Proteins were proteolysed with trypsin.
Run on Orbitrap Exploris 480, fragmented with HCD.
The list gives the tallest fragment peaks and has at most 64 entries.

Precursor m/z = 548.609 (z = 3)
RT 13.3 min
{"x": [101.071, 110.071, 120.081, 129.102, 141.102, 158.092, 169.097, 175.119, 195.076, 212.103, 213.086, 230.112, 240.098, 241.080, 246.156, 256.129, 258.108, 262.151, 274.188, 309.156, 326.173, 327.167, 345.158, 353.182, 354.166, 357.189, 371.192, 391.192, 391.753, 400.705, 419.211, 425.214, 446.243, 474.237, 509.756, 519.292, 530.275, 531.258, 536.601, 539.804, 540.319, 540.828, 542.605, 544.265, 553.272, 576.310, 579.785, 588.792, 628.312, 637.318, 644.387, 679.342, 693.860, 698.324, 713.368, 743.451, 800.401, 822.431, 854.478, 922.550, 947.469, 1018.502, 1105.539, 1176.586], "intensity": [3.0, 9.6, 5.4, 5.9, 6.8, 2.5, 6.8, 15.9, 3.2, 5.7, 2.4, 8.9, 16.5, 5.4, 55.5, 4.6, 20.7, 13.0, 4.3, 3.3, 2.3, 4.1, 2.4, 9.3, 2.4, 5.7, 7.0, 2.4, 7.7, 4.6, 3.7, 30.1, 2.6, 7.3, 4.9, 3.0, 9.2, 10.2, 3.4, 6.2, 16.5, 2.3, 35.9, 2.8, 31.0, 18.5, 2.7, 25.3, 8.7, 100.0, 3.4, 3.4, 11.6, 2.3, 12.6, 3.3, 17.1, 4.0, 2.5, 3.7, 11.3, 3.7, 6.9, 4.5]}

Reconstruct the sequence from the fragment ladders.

A neutral mass of 1642.805 Da follows from the precursor at m/z 548.609 with charge 3+.

The y ions, taken from the C-terminus, build up from water plus a proton (19.018):
y1 175.119: +156.101 = R
y2 262.151: +87.032 = S
y3 391.192: +129.041 = E
y4 519.292: +128.100 = K
y5 576.310: +57.018 = G
y6 713.368: +137.058 = H
y7 800.401: +87.033 = S
y8 947.469: +147.068 = F
y9 1018.502: +71.033 = A
y10 1105.539: +87.037 = S
y11 1176.586: +71.047 = A
From the end of the y ladder to the whole peptide (MH+): 467.23 = unidentified residues

Series: b; read from: N-terminus; start: a proton (1.007):
b2 258.108: +257.101 = a gap that fits A + W, or E + Q (order open)
b3 371.192: +113.084 = L/I

b 371.192 plus y 1176.586 differs from the neutral mass plus two protons by 97.04 = P

So far the sequence reads [gap 257.101]LPASAFSHGKESR, with masses in place of the unread parts. Any L could be I.

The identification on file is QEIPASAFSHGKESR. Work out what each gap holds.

The gap of 257.101 is QE, calculated 257.101.
Calculated mass 1642.806 Da; observed 1642.805 Da.

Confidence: 0.99
Peak assignments:
a1: 101.07
imm H: 110.07
imm F: 120.08
internal-PA-CO: 141.10
y1-NH3: 158.09
internal-PA: 169.10
y1: 175.12
a2: 230.11
b2-H2O: 240.10
b2-NH3: 241.08
internal-PAS: 256.13
b2: 258.11
y2: 262.15
internal-PASA: 327.17
b3-H2O: 353.18
b3-NH3: 354.17
y6²⁺: 357.19
b3: 371.19
y3: 391.19
y7²⁺: 400.71
y12³⁺: 425.21
y8²⁺: 474.24
y9²⁺: 509.76
y4: 519.29
precursor-H2O³⁺: 542.61
y10-H2O²⁺: 544.27
y10²⁺: 553.27
y5: 576.31
y11-H2O²⁺: 579.79
y11²⁺: 588.79
y12-H2O²⁺: 628.31
y12²⁺: 637.32
b7-H2O: 679.34
y13²⁺: 693.86
y6: 713.37
y7: 800.40
y8: 947.47
y9: 1018.50
y10: 1105.54
y11: 1176.59